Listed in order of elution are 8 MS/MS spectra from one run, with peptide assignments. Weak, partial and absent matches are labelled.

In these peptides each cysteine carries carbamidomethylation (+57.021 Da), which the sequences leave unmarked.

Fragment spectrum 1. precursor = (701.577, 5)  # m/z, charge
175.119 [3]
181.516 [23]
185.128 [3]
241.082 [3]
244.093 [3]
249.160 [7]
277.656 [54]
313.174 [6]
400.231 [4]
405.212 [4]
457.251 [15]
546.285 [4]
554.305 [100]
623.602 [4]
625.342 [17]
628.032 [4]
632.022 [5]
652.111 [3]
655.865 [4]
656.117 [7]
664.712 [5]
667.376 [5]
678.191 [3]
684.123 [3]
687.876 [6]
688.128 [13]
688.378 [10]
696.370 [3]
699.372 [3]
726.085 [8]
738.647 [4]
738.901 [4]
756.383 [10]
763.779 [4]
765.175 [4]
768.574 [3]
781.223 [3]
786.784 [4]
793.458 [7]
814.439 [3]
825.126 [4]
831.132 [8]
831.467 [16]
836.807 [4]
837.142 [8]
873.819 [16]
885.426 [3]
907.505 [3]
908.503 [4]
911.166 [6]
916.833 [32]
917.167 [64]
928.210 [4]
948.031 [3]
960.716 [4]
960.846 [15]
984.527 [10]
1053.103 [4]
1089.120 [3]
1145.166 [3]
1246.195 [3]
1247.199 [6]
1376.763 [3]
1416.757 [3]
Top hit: YLQVVHDHVLKPGGVLHVLALSDQEMAPGGPAR
Match confidence: 0.90
PTMs: none
Matched intensity: 65%
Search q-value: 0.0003
Organism: Chlamydomonas reinhardtii
Fragment ions: 175.119 -> y(1), 185.128 -> int LA, 244.093 -> int DQ, 249.160 -> a(2), 277.656 -> y(6)^2, 313.174 -> y(7)^2, 400.231 -> y(4), 405.212 -> b(3), 457.251 -> y(5), 546.285 -> b(9)^2, 554.305 -> y(6), 625.342 -> y(7), 664.712 -> b(18)^3, 726.085 -> b(20)^3, 756.383 -> y(8), 763.779 -> b(21)^3, 831.132 -> b(23)^3, 831.467 -> b(23)^3 13C, 873.819 -> b(24)^3, 885.426 -> y(9), 916.833 -> b(25)^3, 917.167 -> b(25)^3 13C, 1053.103 -> b(19)^2, 1145.166 -> b(21)^2, 1246.195 -> b(23)^2

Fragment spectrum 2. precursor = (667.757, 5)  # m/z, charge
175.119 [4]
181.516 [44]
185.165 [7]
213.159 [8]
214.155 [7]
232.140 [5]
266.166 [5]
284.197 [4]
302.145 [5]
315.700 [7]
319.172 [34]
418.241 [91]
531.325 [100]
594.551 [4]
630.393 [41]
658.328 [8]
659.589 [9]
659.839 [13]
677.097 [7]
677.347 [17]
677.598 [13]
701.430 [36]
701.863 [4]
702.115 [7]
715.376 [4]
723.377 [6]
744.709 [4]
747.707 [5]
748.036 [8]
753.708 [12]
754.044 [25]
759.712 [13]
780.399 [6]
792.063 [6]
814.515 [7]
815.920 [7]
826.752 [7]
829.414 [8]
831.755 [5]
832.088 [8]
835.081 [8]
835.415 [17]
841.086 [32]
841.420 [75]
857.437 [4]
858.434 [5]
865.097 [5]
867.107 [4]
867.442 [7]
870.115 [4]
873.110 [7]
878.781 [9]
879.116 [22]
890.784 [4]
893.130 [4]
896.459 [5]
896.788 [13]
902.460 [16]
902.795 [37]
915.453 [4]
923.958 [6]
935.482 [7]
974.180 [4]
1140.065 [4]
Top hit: QIAHFLLEHGADINATDKSGASPFLAVLVSGR
Match confidence: 0.90
PTMs: none
Matched intensity: 68%
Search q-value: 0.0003
Organism: Chlamydomonas reinhardtii
Fragment ions: 175.119 -> y(1), 185.165 -> int VL-CO, 213.159 -> int VL, 214.155 -> a(2), 232.140 -> y(2), 266.166 -> y(5)^2, 284.197 -> int LAV, 302.145 -> y(3)-NH3, 315.700 -> y(6)^2, 319.172 -> y(3), 418.241 -> y(4), 531.325 -> y(5), 630.393 -> y(6), 658.328 -> b(12)-NH3^2, 701.430 -> y(7), 723.377 -> b(13)^2, 759.712 -> b(22)^3, 780.399 -> b(14)^2, 792.063 -> b(23)^3, 814.515 -> y(8), 815.920 -> b(15)^2, 841.086 -> b(24)^3, 841.420 -> b(24)^3 13C, 857.437 -> b(16)-H2O^2, 878.781 -> b(25)^3, 879.116 -> b(25)^3 13C, 902.460 -> b(26)^3, 902.795 -> b(26)^3 13C, 923.958 -> b(17)^2, 935.482 -> b(27)^3

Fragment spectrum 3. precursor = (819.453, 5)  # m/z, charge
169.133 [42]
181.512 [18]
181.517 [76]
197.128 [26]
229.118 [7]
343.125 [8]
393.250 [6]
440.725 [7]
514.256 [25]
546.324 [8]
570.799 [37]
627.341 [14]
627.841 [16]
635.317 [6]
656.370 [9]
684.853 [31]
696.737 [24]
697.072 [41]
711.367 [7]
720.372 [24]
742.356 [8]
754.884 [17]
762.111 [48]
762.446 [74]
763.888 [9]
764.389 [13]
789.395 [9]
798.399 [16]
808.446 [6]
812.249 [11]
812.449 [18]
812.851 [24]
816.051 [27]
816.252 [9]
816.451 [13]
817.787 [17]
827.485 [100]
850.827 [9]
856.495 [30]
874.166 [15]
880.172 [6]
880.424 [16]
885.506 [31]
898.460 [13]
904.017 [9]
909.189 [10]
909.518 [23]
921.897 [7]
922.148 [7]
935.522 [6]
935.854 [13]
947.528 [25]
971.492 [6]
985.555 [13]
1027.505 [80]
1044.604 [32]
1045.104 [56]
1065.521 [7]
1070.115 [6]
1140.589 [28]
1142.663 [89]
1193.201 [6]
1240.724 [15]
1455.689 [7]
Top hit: VTVHSTSSVEILDASSPVPVPAIGPGRKPPLLVMDLATNK
Match confidence: 0.90
PTMs: none
Matched intensity: 77%
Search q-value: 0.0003
Organism: Chlamydomonas reinhardtii
Fragment ions: 169.133 -> int PV-CO, 197.128 -> int PV, 229.118 -> int VE, 393.250 -> int PVPV, 440.725 -> b(9)-H2O^2, 514.256 -> b(10)^2, 546.324 -> y(5), 570.799 -> b(11)^2, 627.341 -> b(12)^2, 627.841 -> b(12)^2 13C, 656.370 -> y(12)^2, 684.853 -> b(13)^2, 696.737 -> y(20)^3, 697.072 -> y(20)^3 13C, 711.367 -> b(14)-H2O^2, 720.372 -> b(14)^2, 754.884 -> b(15)-H2O^2, 762.111 -> y(22)^3, 762.446 -> y(22)^3 13C, 763.888 -> b(15)^2, 764.389 -> b(15)^2 13C, 798.399 -> b(16)-H2O^2, 816.051 -> precursor-NH3^5, 816.252 -> precursor-NH3^5 13C, 816.451 -> precursor-NH3^5 13C2, 827.485 -> y(24)^3, 856.495 -> y(25)^3, 885.506 -> y(26)^3, 898.460 -> b(9), 904.017 -> y(17)^2, 909.189 -> y(27)^3, 909.518 -> y(27)^3 13C, 947.528 -> y(28)^3, 1027.505 -> b(10), 1044.604 -> y(20)^2, 1045.104 -> y(20)^2 13C, 1140.589 -> b(11), 1142.663 -> y(22)^2, 1240.724 -> y(24)^2

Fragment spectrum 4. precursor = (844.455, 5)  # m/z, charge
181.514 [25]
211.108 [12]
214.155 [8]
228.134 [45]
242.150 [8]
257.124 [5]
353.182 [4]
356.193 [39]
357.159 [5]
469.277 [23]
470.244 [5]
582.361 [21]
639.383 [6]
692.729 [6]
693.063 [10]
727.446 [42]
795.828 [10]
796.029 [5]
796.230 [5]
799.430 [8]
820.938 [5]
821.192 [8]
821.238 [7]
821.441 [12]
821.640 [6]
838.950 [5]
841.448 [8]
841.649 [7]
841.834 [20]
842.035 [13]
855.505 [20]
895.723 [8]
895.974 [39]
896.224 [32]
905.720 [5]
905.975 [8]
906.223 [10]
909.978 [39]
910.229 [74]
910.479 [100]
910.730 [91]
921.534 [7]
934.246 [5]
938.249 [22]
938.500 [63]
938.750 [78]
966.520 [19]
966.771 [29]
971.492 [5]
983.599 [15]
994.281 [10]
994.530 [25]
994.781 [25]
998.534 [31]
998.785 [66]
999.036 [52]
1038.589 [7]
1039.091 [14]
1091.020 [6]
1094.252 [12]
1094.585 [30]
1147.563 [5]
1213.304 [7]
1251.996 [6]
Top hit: VQQILGPMAPAHQYLFYANPHNTGIVFNIKQPLSLAAR
Match confidence: 0.90
PTMs: none
Matched intensity: 23%
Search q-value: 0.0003
Organism: Chlamydomonas reinhardtii
Fragment ions: 211.108 -> b(2)-NH3, 228.134 -> b(2), 356.193 -> b(3), 357.159 -> int GPMA, 469.277 -> b(4), 582.361 -> b(5), 639.383 -> b(6), 692.729 -> y(19)^3, 693.063 -> y(19)^3 13C, 727.446 -> y(7), 855.505 -> y(8), 921.534 -> y(17)^2, 983.599 -> y(9), 1038.589 -> y(19)^2, 1039.091 -> y(19)^2 13C, 1094.252 -> y(29)^3, 1094.585 -> y(29)^3 13C

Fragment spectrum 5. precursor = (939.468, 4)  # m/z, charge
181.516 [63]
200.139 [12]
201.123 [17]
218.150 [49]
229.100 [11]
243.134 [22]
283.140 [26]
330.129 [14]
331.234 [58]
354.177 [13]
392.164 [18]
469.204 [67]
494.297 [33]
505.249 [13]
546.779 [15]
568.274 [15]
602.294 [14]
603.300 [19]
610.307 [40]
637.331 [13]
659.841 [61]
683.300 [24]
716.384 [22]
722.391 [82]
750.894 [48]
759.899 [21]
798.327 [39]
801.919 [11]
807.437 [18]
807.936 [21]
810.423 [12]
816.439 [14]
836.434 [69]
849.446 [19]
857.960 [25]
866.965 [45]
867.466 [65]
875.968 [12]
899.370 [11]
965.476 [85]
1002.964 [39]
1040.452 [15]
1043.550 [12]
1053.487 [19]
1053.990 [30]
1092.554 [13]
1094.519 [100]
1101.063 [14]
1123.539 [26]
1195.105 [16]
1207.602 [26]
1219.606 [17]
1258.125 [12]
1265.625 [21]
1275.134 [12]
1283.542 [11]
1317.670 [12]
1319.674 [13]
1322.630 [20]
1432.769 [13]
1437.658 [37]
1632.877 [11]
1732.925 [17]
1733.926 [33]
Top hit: IEGANTPALNQQVLSLTPANADVDDLEENPMYLAK
Match confidence: 0.90
PTMs: none
Matched intensity: 54%
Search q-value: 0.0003
Organism: Chlamydomonas reinhardtii
Fragment ions: 200.139 -> y(2)-H2O, 201.123 -> y(2)-NH3, 218.150 -> y(2), 229.100 -> int PM, 243.134 -> b(2), 283.140 -> int PAN, 330.129 -> int DVD, 331.234 -> y(3), 354.177 -> int PANA, 392.164 -> int PMY, 469.204 -> int PANAD, 494.297 -> y(4), 505.249 -> int PMYL, 568.274 -> b(6)-H2O, 722.391 -> y(6), 836.434 -> y(7), 849.446 -> b(9)-H2O, 965.476 -> y(8), 1002.964 -> y(18)^2, 1053.487 -> y(19)^2, 1053.990 -> y(19)^2 13C, 1094.519 -> y(9), 1207.602 -> y(10), 1219.606 -> b(12)-H2O, 1322.630 -> y(11), 1437.658 -> y(12), 1732.925 -> b(17)-H2O, 1733.926 -> b(17)-H2O 13C

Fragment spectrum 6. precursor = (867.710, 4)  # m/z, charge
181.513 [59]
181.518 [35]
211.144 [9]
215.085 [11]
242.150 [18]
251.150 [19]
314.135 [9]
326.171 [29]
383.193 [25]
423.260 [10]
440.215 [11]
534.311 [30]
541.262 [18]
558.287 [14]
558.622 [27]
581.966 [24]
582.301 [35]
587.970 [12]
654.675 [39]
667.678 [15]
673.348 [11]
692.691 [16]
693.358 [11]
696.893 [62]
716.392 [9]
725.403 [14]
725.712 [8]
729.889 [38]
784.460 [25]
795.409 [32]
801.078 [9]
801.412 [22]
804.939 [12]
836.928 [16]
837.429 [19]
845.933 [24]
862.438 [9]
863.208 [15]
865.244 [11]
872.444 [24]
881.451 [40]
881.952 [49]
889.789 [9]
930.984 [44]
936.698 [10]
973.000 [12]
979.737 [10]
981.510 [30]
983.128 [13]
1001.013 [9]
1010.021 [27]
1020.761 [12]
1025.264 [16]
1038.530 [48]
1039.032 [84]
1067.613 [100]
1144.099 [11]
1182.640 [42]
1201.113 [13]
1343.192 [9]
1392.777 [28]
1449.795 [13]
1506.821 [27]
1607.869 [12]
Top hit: IHKLGSLHASGDELMTAVTGGPLDPSVFLTYLK
Match confidence: 0.90
PTMs: none
Matched intensity: 73%
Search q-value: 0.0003
Organism: Chlamydomonas reinhardtii
Fragment ions: 211.144 -> int PL, 251.150 -> b(2), 326.171 -> int PLD, 383.193 -> int GPLD, 423.260 -> y(3), 534.311 -> y(9)^2, 587.970 -> b(17)^3, 654.675 -> b(19)^3, 673.348 -> b(13)^2, 692.691 -> b(21)^3, 696.893 -> y(12)^2, 716.392 -> y(13)-H2O^2, 725.403 -> y(13)^2, 729.889 -> b(14)^2, 784.460 -> y(6), 795.409 -> b(15)^2, 801.078 -> b(24)^3, 801.412 -> b(24)^3 13C, 836.928 -> b(16)-H2O^2, 837.429 -> b(16)-H2O^2 13C, 845.933 -> b(16)^2, 862.438 -> b(26)^3, 863.208 -> precursor-H2O^4, 872.444 -> b(17)-H2O^2, 881.451 -> b(17)^2, 881.952 -> b(17)^2 13C, 930.984 -> b(18)^2, 973.000 -> b(19)-NH3^2, 981.510 -> b(19)^2, 1001.013 -> b(20)-H2O^2, 1010.021 -> b(20)^2, 1038.530 -> b(21)^2, 1039.032 -> b(21)^2 13C, 1067.613 -> y(9), 1182.640 -> y(10), 1201.113 -> b(24)^2, 1392.777 -> y(12), 1449.795 -> y(13), 1506.821 -> y(14), 1607.869 -> y(15)

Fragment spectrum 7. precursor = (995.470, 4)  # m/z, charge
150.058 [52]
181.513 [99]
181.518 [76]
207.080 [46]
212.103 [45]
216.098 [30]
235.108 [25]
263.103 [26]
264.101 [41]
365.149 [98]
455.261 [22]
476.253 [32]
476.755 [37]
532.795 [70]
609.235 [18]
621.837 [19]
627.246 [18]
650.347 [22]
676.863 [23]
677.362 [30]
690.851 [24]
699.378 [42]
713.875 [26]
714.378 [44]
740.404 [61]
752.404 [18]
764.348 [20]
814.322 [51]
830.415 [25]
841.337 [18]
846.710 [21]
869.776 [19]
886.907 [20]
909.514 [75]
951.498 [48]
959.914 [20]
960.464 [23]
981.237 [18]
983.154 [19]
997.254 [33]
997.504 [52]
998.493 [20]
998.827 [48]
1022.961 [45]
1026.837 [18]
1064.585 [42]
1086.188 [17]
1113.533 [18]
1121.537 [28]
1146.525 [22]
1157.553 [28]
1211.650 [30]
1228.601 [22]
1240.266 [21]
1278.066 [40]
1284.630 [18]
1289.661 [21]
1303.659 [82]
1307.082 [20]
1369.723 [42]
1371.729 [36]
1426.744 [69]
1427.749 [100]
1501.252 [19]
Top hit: LGRVEANPNIFSAGPPMGGMGADPGGANKNIFDVDFTGGM
Match confidence: 0.90
PTMs: none
Matched intensity: 42%
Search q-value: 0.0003
Organism: Chlamydomonas reinhardtii
Fragment ions: 150.058 -> y(1), 207.080 -> y(2), 212.103 -> int PGG, 216.098 -> int SAG, 264.101 -> y(3), 365.149 -> y(4), 476.253 -> b(9)^2, 476.755 -> b(9)^2 13C, 532.795 -> b(10)^2, 609.235 -> y(6)-H2O, 627.246 -> y(6), 713.875 -> b(14)^2, 714.378 -> b(14)^2 13C, 740.404 -> b(7), 841.337 -> y(8), 951.498 -> b(9), 1064.585 -> b(10), 1211.650 -> b(11), 1369.723 -> b(13), 1426.744 -> b(14), 1427.749 -> b(14) 13C

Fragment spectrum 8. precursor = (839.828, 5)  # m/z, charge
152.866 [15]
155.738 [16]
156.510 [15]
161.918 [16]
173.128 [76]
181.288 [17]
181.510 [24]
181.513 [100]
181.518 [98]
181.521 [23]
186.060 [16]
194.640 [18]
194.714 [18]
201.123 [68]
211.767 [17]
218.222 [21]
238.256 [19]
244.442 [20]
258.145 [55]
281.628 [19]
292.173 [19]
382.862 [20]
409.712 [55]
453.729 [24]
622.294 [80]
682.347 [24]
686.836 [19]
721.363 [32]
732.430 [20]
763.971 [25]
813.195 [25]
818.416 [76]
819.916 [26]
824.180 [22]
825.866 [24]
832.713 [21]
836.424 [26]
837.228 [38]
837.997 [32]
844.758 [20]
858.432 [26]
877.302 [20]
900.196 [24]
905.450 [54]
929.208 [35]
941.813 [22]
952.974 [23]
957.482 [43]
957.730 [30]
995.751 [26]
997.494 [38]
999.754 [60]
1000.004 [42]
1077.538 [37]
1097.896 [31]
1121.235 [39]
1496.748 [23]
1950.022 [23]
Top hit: SLGLLDTAENCWATFIQKVKTNLHMVFTASPVGENFR
Match confidence: 0.60
Close rivals: another sequence or form, 0.40
Fragment ions: 173.128 -> a(2), 201.123 -> b(2), 258.145 -> b(3), 409.712 -> y(7)^2, 622.294 -> y(5), 721.363 -> y(6), 818.416 -> y(7), 836.424 -> precursor-NH3^5, 905.450 -> y(8), 1077.538 -> y(10)

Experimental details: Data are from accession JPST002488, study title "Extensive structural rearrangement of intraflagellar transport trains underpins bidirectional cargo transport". The sample was sourced from Chlamydomonas reinhardtii. The sample: strain: CC-4422 (dhc1b-3, mt+); genotype: dhc1b-3 temperature-sensitive dynein-2 heavy chain mutant; material: cilia; treatment: 34 °C for 10 hours, in situ DSSO cross-linking; medium: Tris-acetate-phosphate (TAP); extract: DSSO cross-linked peptides, size exclusion chromatography fraction; fraction: SEC B2. Protease: trypsin. The measurements were made on Orbitrap Eclipse.